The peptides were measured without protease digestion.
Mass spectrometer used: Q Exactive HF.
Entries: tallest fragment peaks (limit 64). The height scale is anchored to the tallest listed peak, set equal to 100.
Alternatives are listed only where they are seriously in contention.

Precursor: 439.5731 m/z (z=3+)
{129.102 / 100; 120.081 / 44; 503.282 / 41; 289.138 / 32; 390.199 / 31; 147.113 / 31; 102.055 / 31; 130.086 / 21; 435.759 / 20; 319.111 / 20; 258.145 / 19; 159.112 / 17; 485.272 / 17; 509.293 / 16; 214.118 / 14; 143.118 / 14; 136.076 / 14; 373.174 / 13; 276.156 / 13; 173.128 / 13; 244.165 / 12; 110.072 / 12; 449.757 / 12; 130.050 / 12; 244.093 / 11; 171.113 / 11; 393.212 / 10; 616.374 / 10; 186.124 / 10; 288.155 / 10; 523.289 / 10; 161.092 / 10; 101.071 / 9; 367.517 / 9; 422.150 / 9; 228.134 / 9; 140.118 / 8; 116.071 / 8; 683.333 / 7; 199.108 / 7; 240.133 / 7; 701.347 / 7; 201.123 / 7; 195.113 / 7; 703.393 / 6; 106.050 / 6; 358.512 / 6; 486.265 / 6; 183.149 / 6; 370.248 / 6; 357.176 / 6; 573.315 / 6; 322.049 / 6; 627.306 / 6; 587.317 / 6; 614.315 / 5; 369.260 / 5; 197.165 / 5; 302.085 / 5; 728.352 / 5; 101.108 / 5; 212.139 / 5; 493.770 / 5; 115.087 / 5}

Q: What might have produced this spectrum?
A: KIQDESLINEK - confident

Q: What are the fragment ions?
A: 101.071 is immonium Q | 101.108 is a1 | 102.055 is immonium E | 129.102 is y1-H2O | 130.086 is y1-NH3 | 147.113 is y1 | 258.145 is y2-H2O | 276.156 is y2 | 357.176 is int. IQD | 370.248 is b3 | 373.174 is y3-NH3 | 390.199 is y3 | 485.272 is b4 | 503.282 is y4 | 614.315 is b5 | 683.333 is b6-H2O | 701.347 is b6 | 703.393 is y6

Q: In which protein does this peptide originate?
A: Serine/threonine-protein phosphatase 6 regulatory ankyrin repeat subunit B (ANKRD44, Q8N8A2), residues 928 to 938.

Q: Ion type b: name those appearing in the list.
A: b3, b4, b5 and b6.

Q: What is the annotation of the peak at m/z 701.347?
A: m/z 701.347 corresponds to b6, i.e. the first 6 residues (KIQDES), charge 1+.

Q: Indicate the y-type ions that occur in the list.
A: y1, y2, y3, y4 and y6.